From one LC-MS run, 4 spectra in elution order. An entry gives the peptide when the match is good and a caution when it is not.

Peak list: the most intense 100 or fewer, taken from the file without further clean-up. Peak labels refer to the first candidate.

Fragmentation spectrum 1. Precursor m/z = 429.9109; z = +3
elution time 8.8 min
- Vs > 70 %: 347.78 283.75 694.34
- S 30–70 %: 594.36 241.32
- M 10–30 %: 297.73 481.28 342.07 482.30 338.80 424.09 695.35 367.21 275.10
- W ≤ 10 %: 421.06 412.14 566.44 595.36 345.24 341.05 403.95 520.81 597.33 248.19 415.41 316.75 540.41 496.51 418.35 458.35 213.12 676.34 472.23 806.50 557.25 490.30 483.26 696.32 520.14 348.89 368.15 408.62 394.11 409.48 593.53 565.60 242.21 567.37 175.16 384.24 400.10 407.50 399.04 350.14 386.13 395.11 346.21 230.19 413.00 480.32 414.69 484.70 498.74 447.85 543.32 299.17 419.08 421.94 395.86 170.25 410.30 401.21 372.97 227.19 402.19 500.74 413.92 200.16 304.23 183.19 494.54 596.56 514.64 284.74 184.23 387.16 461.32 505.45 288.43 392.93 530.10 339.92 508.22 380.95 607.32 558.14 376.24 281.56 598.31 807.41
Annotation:
345.24	y(3) +GLR
597.33	y(5) +DH
694.34	y(6) +P
347.78	y(6) 2+
367.21	b(1) +[+229.1629]-H
481.28	b(2) +N
241.32	b(2) 2+
594.36	b(3) +I
297.73	b(3) 2+
806.50	b(5) +PD
472.23	b(6) 2+ +H
557.25	b(8) 2+ +GL
676.34	y(6)-H2O
338.80	y(6)-H2O 2+
566.44	a(3)
424.09	parent-H2O 3+
368.15	b(1) M+1
595.36	b(3) M+1
598.31	y(5) M+1
695.35	y(6) M+1
Candidate: [+229.1629]-HNIPDHGLR 0.99
PTMs: a TMT 6/10/11-plex tag on the N-terminus; Chemical formula: C53[13C]4H91N18[15N]O15; Explained intensity: 58%; Bond coverage: 7 of 8; From protein: Mitochondrial antiviral-signaling protein (Mavs, Q8VCF0)

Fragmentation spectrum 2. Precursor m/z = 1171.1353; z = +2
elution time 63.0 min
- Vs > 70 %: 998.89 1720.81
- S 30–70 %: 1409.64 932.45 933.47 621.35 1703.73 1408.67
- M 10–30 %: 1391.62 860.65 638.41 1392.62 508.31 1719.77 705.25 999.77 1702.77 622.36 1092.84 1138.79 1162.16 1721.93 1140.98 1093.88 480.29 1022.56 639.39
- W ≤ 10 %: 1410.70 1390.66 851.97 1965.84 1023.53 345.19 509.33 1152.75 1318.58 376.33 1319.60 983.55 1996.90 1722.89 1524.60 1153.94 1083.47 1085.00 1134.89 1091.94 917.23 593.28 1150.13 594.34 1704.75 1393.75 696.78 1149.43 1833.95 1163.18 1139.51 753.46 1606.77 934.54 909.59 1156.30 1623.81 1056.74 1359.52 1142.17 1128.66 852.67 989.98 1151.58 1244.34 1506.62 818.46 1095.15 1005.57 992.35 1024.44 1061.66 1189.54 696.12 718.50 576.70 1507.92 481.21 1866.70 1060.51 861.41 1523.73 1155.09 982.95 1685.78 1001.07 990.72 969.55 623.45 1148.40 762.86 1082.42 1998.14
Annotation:
376.33	y(1) +K[+229.1629]
638.41	y(3) +YV
753.46	y(4) +D
909.59	y(5) +R
1022.56	y(6) +L
1151.58	y(7) +E
1408.67	y(9) +QE
705.25	y(9) 2+
1523.73	y(10) +D
1719.77	y(12) +PV
860.65	y(12) 2+
998.89	y(14) 2+ +YI
345.19	b(1) +[+229.1629]-D
508.31	b(2) +Y
621.35	b(3) +I
718.50	b(4) +P
932.45	b(6) +VD
1060.51	b(7) +Q
1189.54	b(8) +E
1318.58	b(9) +E
1702.77	b(12) +LRD
1005.57	y(6)-NH3
1390.66	y(9)-H2O
1391.62	y(9)-NH3
1685.78	b(12)-NH3
480.29	a(2)
593.28	a(3)
509.33	b(2) M+1
622.36	b(3) M+1
639.39	y(3) M+1
1023.53	y(6) M+1
1319.60	b(9) M+1
1392.62	y(9)-NH3 M+1
Candidate: [+229.1629]-DYIPVDQEELRDYVK[+229.1629] with an M+1 precursor 0.95
PTMs: a TMT 6/10/11-plex tag on the N-terminus and a TMT 6/10/11-plex tag on K15; Chemical formula: C100[13C]8H168N22[15N]2O33; Explained intensity: 51%; Bond coverage: 13 of 14; From protein: Cytoplasmic dynein 1 heavy chain 1 (Dync1h1, Q9JHU4)

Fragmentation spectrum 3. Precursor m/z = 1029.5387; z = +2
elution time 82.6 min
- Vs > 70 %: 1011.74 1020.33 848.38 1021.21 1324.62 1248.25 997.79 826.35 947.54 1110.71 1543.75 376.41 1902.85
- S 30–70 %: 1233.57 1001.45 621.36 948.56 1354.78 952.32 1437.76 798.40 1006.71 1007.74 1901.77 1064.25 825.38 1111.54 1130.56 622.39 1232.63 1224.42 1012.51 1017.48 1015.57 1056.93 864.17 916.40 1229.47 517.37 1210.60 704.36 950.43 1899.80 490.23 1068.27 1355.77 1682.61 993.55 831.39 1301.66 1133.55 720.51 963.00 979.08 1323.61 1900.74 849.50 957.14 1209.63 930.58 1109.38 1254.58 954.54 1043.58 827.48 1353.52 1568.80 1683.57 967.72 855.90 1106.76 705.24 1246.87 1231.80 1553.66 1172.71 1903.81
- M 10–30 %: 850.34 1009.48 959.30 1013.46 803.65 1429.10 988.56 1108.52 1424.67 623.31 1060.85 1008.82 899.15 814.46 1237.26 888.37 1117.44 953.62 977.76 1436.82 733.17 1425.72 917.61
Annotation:
376.41	y(1) +K[+229.1629]
967.72	y(6)
1210.60	y(9) +VSG
1324.62	y(10) +N
1437.76	y(11) +I
1568.80	y(12) +M
490.23	b(2) +[+229.1629]-ME
621.36	b(3) +M
848.38	b(5) +IN
947.54	b(6) +V
1254.58	b(9) +SGY
1424.67	b(11) +VA
1553.66	b(12) +Q[+0.9840]
831.39	b(5)-NH3
1020.33	parent-H2O 2+
849.50	b(5) M+1
1425.72	b(11) M+1
Candidate: [+229.1629]-MEMINVSGYVAQ[+0.9840]EK[+229.1629] 0.55; [+229.1629]-MEMIN[+0.9840]VSGYVAQEK[+229.1629] 0.30
The site of the modification is ambiguous.
From protein: Lon protease homolog, mitochondrial (Lonp1, Q8CGK3)

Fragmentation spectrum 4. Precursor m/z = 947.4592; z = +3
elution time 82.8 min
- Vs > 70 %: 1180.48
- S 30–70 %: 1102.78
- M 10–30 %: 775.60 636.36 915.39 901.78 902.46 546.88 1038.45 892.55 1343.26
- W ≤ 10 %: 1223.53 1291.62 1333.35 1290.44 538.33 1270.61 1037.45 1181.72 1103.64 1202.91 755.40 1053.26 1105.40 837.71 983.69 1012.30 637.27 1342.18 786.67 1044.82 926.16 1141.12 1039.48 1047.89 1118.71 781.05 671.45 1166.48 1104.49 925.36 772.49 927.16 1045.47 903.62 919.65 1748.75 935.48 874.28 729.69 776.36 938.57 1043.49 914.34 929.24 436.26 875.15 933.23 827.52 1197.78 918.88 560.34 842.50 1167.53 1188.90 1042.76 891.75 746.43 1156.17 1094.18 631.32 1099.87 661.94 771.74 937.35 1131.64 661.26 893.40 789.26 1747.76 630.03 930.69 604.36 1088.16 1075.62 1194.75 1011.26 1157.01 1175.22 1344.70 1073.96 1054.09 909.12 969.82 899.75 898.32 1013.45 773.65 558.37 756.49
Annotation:
436.26	y(3) +FNR
636.36	y(5) +AE
546.88	y(9) 2+
775.60	y(13) 2+
914.34	y(15) 2+ +YD
1156.17	y(20) 2+
755.40	b(4)
842.50	b(5) +S
1290.44	b(9)
1747.76	b(13)
1102.78	b(17) 2+
1333.35	b(21) 2+
637.27	y(5) M+1
756.49	b(4) M+1
Candidate: [+229.1629]-AC[+125.0477]LISLGYDVENDRQGDAEFNR with an M+1 precursor 0.60; [+229.1629]-AC[+125.0477]LISLGYDVEN[+0.9840]DRQGDAEFNR 0.15
Either deamidation, or the instrument picked a heavier isotope.

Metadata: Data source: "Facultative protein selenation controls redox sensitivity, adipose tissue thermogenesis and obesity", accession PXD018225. The sample is from Mus musculus. For digestion, trypsin was used. Note that the data were acquired on LTQ Orbitrap Velos with CID fragmentation. MS2 resolution: low (0.5 m/z tolerance).